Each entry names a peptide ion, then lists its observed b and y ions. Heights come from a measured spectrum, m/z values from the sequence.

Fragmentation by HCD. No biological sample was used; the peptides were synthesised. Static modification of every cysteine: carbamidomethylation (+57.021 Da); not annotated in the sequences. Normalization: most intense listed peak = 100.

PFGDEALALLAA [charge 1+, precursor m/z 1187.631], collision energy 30
245.128	11	b2
302.150	14	b3
417.177	100	b4
546.219	25	b5
617.257	34	b6
730.341	28	b7
801.378	52	b8
914.462	25	b9
1027.546	5	b10
1098.583	2	b11

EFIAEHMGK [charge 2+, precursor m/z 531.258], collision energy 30
147.113	22	y1
204.134	14	y2
277.118	32	b2
335.175	16	y3
336.660	9	y6 2+
390.202	5	b3
393.202	17	y7 2+
466.737	7	y8 2+
472.234	27	y4
601.276	26	y5
672.313	100	y6
727.341	2	b6
785.397	54	y7
915.403	1	b8
932.466	3	y8

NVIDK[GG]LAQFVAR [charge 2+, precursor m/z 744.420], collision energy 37
175.119	17	y1
214.119	71	b2
246.156	18	y2
327.203	13	b3
345.224	13	y3
442.230	3	b4
492.293	27	y4
523.809	6	y8 2+
581.322	4	y9 2+
620.352	35	y5
637.864	2	y10 2+
684.367	2	b5
687.399	2	y11 2+
691.389	100	y6
804.473	80	y7
1046.611	40	y8
1143.616	4	b9
1161.637	83	y9
1274.722	52	y10

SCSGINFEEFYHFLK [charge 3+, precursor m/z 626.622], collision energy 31
147.113	57	y1
248.070	100	b2
260.197	26	y2
407.265	46	y3
505.208	19	b5
544.324	82	y4
630.308	23	y9 2+
687.330	39	y10 2+
707.388	49	y5
743.872	14	y11 2+
772.383	15	y12 2+
815.899	44	y13 2+
854.456	56	y6
983.499	71	y7
1112.541	90	y8
1259.609	48	y9
1373.652	50	y10

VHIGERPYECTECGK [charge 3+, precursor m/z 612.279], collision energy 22
237.135	38	b2
350.219	15	b3
743.308	46	y12 2+
799.851	100	y13 2+

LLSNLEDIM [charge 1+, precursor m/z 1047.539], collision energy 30
227.175	65	b2
314.207	24	b3
428.250	100	b4
541.334	74	b5
670.377	28	b6
785.404	71	b7

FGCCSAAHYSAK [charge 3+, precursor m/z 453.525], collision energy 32
147.113	100	y1
205.097	29	b2
218.150	19	y2
303.156	19	y5 2+
305.182	37	y3
338.674	6	y6 2+
365.128	14	b3
417.709	24	y8 2+
446.165	5	b8 2+
468.245	47	y4
497.724	39	y9 2+
577.740	26	y10 2+
605.304	61	y5
606.250	36	y11 2+
676.341	42	y6
747.378	50	y7
834.410	72	y8
994.441	52	y9